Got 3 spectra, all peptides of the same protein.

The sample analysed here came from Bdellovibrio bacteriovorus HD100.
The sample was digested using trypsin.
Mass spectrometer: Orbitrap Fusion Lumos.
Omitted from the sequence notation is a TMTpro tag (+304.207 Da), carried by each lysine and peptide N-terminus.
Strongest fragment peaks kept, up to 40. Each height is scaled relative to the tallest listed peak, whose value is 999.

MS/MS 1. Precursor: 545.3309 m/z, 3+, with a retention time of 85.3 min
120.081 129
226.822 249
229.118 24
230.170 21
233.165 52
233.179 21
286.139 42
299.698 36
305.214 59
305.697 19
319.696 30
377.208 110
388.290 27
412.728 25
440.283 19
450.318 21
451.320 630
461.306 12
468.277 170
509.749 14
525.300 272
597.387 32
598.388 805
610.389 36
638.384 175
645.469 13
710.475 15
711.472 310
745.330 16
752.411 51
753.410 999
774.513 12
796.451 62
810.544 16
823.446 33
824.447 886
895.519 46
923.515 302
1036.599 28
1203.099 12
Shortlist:
1. YGIDAVLFK, probability 0.99
Peaks accounted for: 120.08 (immonium F), 229.12 (int(ID)), 286.14 (int(GID)), 299.70 (y2++), 305.21 (cleaved tag), 440.28 (a1), 451.32 (y1), 468.28 (b1), 525.30 (b2), 598.39 (y2), 610.39 (a3), 638.38 (b3), 711.47 (y3), 753.41 (b4), 796.45 (a5), 810.54 (y4), 824.45 (b5), 895.52 (a6), 923.52 (b6), 1036.60 (b7)

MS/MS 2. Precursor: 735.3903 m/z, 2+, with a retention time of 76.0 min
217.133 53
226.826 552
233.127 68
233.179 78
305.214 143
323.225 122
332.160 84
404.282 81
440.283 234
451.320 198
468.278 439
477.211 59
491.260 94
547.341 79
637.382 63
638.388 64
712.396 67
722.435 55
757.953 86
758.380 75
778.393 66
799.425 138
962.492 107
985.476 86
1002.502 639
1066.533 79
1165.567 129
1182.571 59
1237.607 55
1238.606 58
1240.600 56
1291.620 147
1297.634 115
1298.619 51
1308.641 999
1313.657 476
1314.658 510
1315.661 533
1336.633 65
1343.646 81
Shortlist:
1. YPFSYYGLR, probability 0.99
Peaks accounted for: 305.21 (cleaved tag), 332.16 (int(PFS)), 440.28 (a1), 468.28 (b1), 491.26 (y4-NH3), 712.40 (b3), 758.38 (y6), 799.43 (b4), 962.49 (b5), 985.48 (y8-NH3), 1002.50 (y8), 1182.57 (b7)

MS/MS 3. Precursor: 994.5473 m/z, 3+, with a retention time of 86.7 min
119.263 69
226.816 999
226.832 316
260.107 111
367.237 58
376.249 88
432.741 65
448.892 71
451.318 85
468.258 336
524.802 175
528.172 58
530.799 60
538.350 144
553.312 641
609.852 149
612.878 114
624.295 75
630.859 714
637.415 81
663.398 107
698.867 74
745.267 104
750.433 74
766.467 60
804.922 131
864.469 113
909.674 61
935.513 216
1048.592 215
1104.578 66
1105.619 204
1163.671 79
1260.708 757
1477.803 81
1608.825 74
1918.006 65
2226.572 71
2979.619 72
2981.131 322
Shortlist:
1. AVSTSNALGLMQMIPPTAQEVSK, probability 0.99
Peaks accounted for: 260.11 (int(MQ)), 376.25 (b1), 451.32 (y1), 524.80 (y7-H2O++), 538.35 (y2), 624.30 (int(PPTAQE)), 630.86 (y9++), 637.42 (y3), 663.40 (b4), 750.43 (b5), 766.47 (y4), 864.47 (b6), 935.51 (b7), 1048.59 (b8), 1105.62 (b9), 1163.67 (y8), 1260.71 (y9), 1477.80 (b12), 1608.83 (b13)

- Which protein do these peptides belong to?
  Putative soluble lytic transglycosylase (mltE, Q6MNV6).

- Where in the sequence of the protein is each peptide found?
  YPFSYYGLR (445-453), YGIDAVLFK (575-583), AVSTSNALGLMQMIPPTAQEVSK (596-618).

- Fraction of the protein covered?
  Coverage: 41 of 742 residues, 6%.